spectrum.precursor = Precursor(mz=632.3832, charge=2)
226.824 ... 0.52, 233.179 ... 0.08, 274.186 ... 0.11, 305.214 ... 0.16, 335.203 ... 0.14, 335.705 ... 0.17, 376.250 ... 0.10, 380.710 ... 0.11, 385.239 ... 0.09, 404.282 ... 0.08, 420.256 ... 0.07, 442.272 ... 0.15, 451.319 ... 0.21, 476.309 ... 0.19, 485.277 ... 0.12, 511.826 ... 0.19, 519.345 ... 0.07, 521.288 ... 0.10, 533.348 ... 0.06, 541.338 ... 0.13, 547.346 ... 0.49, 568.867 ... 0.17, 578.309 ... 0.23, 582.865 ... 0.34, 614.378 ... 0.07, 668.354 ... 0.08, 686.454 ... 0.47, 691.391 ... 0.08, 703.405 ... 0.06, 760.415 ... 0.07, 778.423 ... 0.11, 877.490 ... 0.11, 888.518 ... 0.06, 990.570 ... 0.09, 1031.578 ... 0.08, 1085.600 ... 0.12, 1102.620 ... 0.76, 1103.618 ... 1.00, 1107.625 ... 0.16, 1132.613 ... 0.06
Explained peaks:
274.186: y2
686.454: y6
888.518: y8
376.250: b1
578.309: b3
691.391: b4
778.423: b5
877.490: b6
990.570: b7
760.415: b5-H2O
305.214: whole tag
Putative peptide: (tmtpro)-ASDISVLVR (prob. 0.99)
Chemical formula: C49[13C]7H99N13[15N]2O17 | Mass error: -0.0 ppm | Intensity explained: 21% | Cleavages seen: 6 of 8 | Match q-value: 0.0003 | Neutral mass: 1262.752 Da | Residues the ladder does not order: S2-D3, V8-R9

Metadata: Proteins were cut into peptides with trypsin. The instrument was Orbitrap Fusion Lumos.